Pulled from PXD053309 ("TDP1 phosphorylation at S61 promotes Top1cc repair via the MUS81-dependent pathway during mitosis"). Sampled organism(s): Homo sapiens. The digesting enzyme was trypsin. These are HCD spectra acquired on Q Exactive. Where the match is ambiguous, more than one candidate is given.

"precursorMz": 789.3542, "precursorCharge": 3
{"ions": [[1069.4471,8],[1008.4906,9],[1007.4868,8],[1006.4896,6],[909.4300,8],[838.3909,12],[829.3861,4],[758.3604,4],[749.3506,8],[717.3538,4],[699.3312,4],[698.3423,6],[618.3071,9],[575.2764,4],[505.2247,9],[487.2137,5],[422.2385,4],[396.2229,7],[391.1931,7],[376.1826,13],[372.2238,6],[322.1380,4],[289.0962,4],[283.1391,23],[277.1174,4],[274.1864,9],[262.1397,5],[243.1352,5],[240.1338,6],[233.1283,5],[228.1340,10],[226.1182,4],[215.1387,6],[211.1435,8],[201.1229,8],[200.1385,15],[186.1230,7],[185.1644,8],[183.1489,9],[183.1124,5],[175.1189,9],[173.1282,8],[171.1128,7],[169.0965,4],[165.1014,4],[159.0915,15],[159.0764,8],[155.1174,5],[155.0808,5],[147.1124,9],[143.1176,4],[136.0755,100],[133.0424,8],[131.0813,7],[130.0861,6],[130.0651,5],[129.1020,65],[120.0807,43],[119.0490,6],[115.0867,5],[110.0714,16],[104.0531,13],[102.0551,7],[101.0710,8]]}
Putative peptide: SAYPGQITSNMFC[Carbamidomethyl]AGYLEGGKD - almost certain, 99%
Modified residues: carbamidomethylation on C13 | Chemical formula: C102H152N26O35S2 | Precursor error: +2.2 ppm | From protein: Serine protease 1 (PRSS1, P00760) | Position in protein: 173-194 | Neutral mass: 2365.041 Da | Order not fixed by the main ion series: S1-A2, P4-I7, T8-F12, K21-D22
Annotation:
y2	262.1397
y4	376.1826
y5	505.2247
y6	618.3071
y7++	391.1931
y8	838.3909
y9	909.4300
y10	1069.4471
b2	159.0764
b3	322.1380
b7	717.3538
y5-H2O	487.2137
a2	131.0813
PGQ internal	283.1391
C[Carbamidomethyl]AG internal	289.0962
PGQI internal	396.2229
imm. Q	101.0710
imm. E	102.0551
imm. M	104.0531
imm. F	120.0807
imm. C(cam)	133.0424
imm. Y	136.0755